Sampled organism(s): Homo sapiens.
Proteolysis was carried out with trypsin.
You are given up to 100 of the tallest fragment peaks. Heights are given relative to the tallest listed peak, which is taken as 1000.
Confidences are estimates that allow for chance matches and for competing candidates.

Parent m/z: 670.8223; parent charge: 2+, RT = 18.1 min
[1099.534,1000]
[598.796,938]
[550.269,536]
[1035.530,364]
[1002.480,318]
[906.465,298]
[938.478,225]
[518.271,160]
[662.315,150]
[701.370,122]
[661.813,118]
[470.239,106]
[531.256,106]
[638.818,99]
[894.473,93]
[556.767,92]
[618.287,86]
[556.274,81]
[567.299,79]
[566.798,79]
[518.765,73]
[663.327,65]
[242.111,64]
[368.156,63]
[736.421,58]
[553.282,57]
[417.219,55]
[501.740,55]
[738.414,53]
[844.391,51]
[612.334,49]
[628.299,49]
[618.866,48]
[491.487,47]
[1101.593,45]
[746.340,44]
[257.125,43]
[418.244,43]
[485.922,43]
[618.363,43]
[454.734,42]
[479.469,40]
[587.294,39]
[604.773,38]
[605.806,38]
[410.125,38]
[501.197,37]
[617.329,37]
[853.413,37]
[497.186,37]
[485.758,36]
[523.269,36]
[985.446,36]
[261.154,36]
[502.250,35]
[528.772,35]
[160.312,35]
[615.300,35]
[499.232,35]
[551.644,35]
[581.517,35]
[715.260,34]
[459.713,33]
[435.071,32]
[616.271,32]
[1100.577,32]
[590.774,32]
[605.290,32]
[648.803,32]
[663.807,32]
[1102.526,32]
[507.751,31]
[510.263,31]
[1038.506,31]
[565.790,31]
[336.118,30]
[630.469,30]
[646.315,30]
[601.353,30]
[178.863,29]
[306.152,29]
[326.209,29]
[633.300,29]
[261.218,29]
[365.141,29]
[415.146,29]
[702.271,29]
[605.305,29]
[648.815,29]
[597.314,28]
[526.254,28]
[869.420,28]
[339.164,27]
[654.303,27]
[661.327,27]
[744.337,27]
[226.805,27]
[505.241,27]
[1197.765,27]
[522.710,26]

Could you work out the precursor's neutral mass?
1339.630 Da. Working: subtract the proton mass 1.00728 from the m/z, then multiply by 2.

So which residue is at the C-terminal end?
Arginine, written R.

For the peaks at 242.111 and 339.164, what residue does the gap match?
Here the gap is 97.053, a match for proline (P) with its residue mass of 97.053.

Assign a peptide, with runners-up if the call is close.
[Carbamidomethyl]-SPPPGM[Oxidation]GLNQNR, probability 85%; anything else, probability 15%

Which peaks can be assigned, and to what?
417.219: y3 +QNR; 531.256: y4 +N; 701.370: y6 +GL; 1002.480: y9 +PGM[Oxidation]; 501.740: y9^2; 1099.534: y10 +P; 550.269: y10^2; 598.796: y11^2 +P; 242.111: b2 +[Carbamidomethyl]-SP; 339.164: b3 +P; 938.478: y9-CH4SO; 985.446: y9-NH3; 1035.530: y10-CH4SO; 518.271: y10-CH4SO^2; 566.798: y11-CH4SO^2; 633.300: b7-CH4SO; 1102.526: b11-CH4SO; 638.818: parent-CH4SO^2; 661.813: parent-H2O^2; 662.315: parent-NH3^2; 567.299: y11-CH4SO^2+i

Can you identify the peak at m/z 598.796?
At m/z 598.796: y11^2, corresponding to the last 11 residues (PPPGMGLNQNR), charge 2+.